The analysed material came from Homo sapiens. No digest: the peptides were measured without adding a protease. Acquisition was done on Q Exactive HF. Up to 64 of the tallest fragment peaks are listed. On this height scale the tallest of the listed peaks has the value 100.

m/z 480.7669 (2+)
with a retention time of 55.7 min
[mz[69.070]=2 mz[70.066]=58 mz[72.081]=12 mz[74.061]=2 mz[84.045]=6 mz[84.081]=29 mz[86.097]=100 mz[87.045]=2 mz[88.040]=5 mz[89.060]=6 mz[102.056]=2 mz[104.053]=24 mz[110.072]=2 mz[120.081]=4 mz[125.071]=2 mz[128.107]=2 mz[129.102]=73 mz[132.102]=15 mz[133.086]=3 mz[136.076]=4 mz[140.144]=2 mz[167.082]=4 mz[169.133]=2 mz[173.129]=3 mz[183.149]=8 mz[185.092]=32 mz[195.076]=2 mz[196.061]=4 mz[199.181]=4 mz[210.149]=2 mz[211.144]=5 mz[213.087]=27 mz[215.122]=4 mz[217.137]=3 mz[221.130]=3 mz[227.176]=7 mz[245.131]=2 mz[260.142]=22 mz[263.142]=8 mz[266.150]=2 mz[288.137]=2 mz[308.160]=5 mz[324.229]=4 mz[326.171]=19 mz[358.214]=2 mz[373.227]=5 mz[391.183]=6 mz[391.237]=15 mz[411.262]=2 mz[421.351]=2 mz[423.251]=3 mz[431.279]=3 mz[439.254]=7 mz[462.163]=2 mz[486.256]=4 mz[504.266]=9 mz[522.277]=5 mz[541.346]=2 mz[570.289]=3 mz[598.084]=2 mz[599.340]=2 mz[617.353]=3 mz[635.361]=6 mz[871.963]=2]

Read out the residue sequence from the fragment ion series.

The precursor is at m/z 480.7669, its charge is 2+, and its neutral mass is 959.519 Da.

y series, read from the C-terminus, starting from water plus a proton (19.018):
y1 132.102: +113.084 = L/I
y2 263.142: +131.040 = M
y3 391.237: +128.095 = K
y4 522.277: +131.040 = M
y5 635.361: +113.084 = L/I
Remaining mass between the last y ion and MH+: 325.17 = an unread stretch

b series, read from the N-terminus, starting from a proton (1.007):
b2 213.087: +212.080 = a gap that may be D + P (this step gives no order)
b3 326.171: +113.084 = L/I
b4 439.254: +113.083 = L/I
b5 570.289: +131.035 = M
The last b ion falls 372.23 short of MH+ minus water, which corresponds to an unread stretch

From these steps alone: {212.080}LLMKML. L is written for L/I.

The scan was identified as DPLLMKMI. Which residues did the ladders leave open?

The gap of 212.080 is DP, calculated 212.080.
Whole peptide: calculated 959.518 Da, measured 959.519.

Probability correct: 0.99
Annotated peaks: 132.102 y1; 263.142 y2; 391.237 y3; 522.277 y4; 635.361 y5; 423.251 y7^2+; 213.087 b2; 326.171 b3; 439.254 b4; 570.289 b5; 245.131 y2-H2O; 373.227 y3-H2O; 504.266 y4-H2O; 195.076 b2-H2O; 308.160 b3-H2O; 88.040 a1; 185.092 a2; 411.262 a4; 183.149 int PL-CO; 199.181 int LL-CO; 211.144 int PL; 227.176 int LL; 260.142 int MK; 324.229 int PLL; 358.214 int LLM; 391.183 int MKM; 70.066 Imm-P; 84.081 Imm-K-NH3; 86.097 Imm-L/I; 104.053 Imm-M